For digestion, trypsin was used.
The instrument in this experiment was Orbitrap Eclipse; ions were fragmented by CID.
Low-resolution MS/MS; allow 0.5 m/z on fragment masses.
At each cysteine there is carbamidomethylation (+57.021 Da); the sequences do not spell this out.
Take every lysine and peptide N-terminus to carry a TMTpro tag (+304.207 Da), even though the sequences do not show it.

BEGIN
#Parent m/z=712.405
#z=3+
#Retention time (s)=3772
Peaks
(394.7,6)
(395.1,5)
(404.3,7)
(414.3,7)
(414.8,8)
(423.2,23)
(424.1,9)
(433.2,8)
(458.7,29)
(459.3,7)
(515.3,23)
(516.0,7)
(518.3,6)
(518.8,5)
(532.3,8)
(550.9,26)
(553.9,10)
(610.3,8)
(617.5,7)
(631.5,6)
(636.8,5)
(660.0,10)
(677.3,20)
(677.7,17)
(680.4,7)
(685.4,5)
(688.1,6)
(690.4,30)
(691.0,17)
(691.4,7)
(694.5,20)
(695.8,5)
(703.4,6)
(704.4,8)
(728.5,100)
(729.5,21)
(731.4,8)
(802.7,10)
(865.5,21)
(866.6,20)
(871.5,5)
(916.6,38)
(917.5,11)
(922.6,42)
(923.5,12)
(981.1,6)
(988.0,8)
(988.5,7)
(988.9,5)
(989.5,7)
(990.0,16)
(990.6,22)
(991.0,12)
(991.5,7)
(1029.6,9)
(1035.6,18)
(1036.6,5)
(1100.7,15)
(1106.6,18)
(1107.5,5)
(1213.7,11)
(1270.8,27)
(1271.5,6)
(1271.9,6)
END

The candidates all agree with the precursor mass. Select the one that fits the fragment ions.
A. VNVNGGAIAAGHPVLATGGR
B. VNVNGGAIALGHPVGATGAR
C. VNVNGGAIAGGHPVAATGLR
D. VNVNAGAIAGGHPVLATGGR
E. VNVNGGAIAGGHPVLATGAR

Answer: B
Matching the b and y ions to the spectrum gives 14 for A, 23 for B, 13 for C, 8 for D and 13 for E.

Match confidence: near certain
Peak labels:
515.3  y6-NH3 or b8(2+)
532.3  y6
550.9  b9(2+)
553.9  y12(2+)
610.3  y13(2+)
617.5  b3
631.5  y7
704.4  b12(2+)
728.5  y8
729.5  y8 M+1
731.4  b4
802.7  b14(2+)
865.5  y9
916.6  b7
917.5  b7 M+1
922.6  y10
923.5  y10 M+1
981.1  b19(2+)
1029.6  b8
1035.6  y11
1036.6  y11 M+1
1100.7  b9
1106.6  y12
1107.5  y12 M+1
1213.7  b10
1270.8  b11